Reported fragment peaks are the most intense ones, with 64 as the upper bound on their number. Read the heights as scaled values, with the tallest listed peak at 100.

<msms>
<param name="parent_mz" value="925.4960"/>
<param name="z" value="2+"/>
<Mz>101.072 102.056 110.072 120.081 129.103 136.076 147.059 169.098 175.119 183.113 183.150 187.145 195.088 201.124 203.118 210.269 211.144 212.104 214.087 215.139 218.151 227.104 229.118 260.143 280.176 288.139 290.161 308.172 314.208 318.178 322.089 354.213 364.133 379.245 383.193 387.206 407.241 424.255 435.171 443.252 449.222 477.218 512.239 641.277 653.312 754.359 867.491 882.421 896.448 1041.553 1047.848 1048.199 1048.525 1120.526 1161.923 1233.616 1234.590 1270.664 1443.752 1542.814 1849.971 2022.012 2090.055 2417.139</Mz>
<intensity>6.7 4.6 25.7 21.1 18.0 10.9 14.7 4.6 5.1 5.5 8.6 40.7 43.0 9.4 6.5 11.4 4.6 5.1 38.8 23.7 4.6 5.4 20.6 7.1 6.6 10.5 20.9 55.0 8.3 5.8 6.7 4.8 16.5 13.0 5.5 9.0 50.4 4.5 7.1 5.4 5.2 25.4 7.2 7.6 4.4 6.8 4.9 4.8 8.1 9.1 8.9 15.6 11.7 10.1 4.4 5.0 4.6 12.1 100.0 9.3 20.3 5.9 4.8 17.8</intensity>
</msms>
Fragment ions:
* 175.119 = y1 +R
* 318.178 = y2 +E[+14.0157]
* 1120.526 = y9
* 1233.616 = y10 +I
* 1443.752 = y12 +PI
* 1542.814 = y13 +V
* 195.088 = b2 +HG
* 308.172 = b3 +I
* 407.241 = b4 +V
* 290.161 = b3-H2O
* 280.176 = a3
* 379.245 = a4
* 387.206 = int IC[+71.0371]V
* 102.056 = immonium E
* 110.072 = immonium H
Potential peptides:
* HGIVPIIC[+71.0371]VGETLEE[+14.0157]R | 0.35
Neutral mass: 1848.977 Da

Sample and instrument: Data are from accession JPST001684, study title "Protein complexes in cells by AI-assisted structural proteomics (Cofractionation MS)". The sample material stems from Bacillus subtilis subsp. subtilis str. 168. Conditions of this sample: strain: 168. Cleaved with trypsin. The spectra were recorded on Q Exactive.